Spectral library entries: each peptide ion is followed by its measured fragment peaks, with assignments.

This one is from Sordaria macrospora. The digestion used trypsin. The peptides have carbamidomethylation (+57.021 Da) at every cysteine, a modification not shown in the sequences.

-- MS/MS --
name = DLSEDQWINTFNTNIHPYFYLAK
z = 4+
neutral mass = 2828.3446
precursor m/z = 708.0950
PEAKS
198.084 3
198.460 4
200.140 4 y2-18
201.124 100 a2
216.098 12 NT internal
217.081 10 SE internal
218.149 11 y2
221.129 5
228.135 4 IN internal
229.118 23 b2
244.092 10 DQ internal
272.176 4
316.150 6 b3
331.235 6 y3
332.109 9 SED internal
349.136 3
363.166 4 NTF internal
413.146 3
430.171 5 DQW internal
460.166 7 SEDQ internal
494.295 4 y4
609.306 3
618.251 4
629.224 2
646.249 11
670.262 4 b6-18
684.350 2
688.278 8 b6
732.366 3 y12-17^2
740.882 8 y12^2
741.366 3
753.327 3
755.356 3
759.328 3
788.359 2
804.421 5 y6
828.396 2
856.350 9 b7-18
873.441 2
874.346 15
875.362 3
901.480 67 y7
904.932 3
913.450 8 y15-17^2
921.962 4 y15^2
925.430 2
942.441 4
979.008 3
987.439 3 b8
1020.530 10
1038.540 33 y8
1063.050 3
1126.497 2
1151.605 8
1255.534 2
1265.677 10 y10
1366.686 9
1367.712 3
1480.731 11
1627.822 20 y13
1728.860 12 y14
1824.890 29 y15-18
1842.916 21 y15
1937.958 12
Reliability: very strong

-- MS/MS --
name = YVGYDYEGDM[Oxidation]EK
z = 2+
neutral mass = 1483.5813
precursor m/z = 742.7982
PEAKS
119.049 1
129.102 4 y1-18
130.086 2 y1-17
136.075 74 Y immonium
147.113 2 y1
190.122 2
193.097 8 GY-28 internal
221.092 3 GY internal
235.144 100 a2
251.103 2 YD-28 internal
263.139 24 b2
279.097 2 YD internal
299.060 1
320.161 13 b3
336.118 5 GYD internal
359.191 4 y3-64
423.190 7 y3
435.186 2 VGYD internal
455.230 4
531.241 7 y5-64
538.217 3 y4
595.237 17 y5
660.280 5 y6-64
706.275 3 y6-18
724.281 9 y6
823.345 10 y7-64
887.345 19 y7
920.359 1
938.372 15 y8-64
984.352 2 y8-18
1002.368 22 y8
1101.436 5 y9-64
1140.437 3
1158.457 43 y10-64
1165.430 6 y9
1204.434 3 y10-18
1222.451 48 y10
1257.527 2 y11-64
1321.501 3
Reliability: very strong

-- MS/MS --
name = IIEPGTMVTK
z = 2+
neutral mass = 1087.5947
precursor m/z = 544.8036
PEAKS
86.096 89 L/I immonium
110.071 7
126.438 1
129.102 4 y1-18
131.082 2 GT-28 internal
136.075 3
147.113 6 y1
159.077 1 GT internal
167.154 3
173.128 5 VT-28 internal
181.097 2
199.180 100 a2
201.122 2 VT internal
209.091 5
215.139 4 IE-28 internal
227.175 51 b2
243.133 8 IE internal
248.159 11 y2
256.128 4 PGT internal
259.164 2
260.195 1
301.788 2
309.663 1 y6-18^2
328.222 1 a3
347.228 8 y3
349.149 5
356.215 6 b3
359.171 2
367.155 7
367.199 4 y7^2
369.155 1
387.167 9 PGTM internal
458.241 5
468.226 2
475.227 3
478.268 9 y4
480.189 8
486.235 11 PGTMV internal
498.202 6
569.274 3
579.314 2 y5
587.286 3 PGTMVT internal
597.265 2
605.292 2
615.274 3
636.339 13 y6
689.348 1
698.311 2
715.373 6 y7-18
733.390 80 y7
824.419 1
826.411 1
844.420 30 y8-18
862.432 26 y8
975.508 4 y9
Reliability: very strong

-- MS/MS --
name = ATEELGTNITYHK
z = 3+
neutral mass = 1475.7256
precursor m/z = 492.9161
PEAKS
102.053 21
110.060 15
110.071 24 H immonium
120.081 11
127.087 17
129.066 7
129.102 40 y1-18
131.081 8
136.076 11 Y immonium
145.097 55 a2
147.113 21 y1
155.081 22 b2-18
173.092 40 b2
173.128 10
175.119 11
183.113 7
195.076 12
197.128 8 IT-18 internal
200.139 11
203.102 19 TE-28 internal
213.087 23 TE-18 internal
215.139 21 IT internal
225.123 8
231.097 38 TE internal
241.081 27
259.092 32
259.165 12
266.161 21 y2-18
284.124 11 b3-18
284.171 37 y2
301.129 12 YH internal
338.181 17
354.164 8
360.139 12 TEE internal
402.177 16 TYH internal
447.234 23 y3
487.278 8
504.296 6
518.272 7
520.242 12
523.785 15 y9^2
530.264 9
548.283 75 y4
595.319 29
627.272 11
643.817 7 y11-18^2
661.366 25 y5
708.406 15
758.378 8 y6-17
773.387 6
775.411 46 y6
779.331 7
787.375 7
821.489 6
876.463 16 y7
908.524 38
915.465 29 y8-18
916.454 8 y8-17
933.479 100 y8
1034.525 19
1046.567 21 y9
1118.622 27
1157.595 17 y10-18
1268.621 8
Reliability: very strong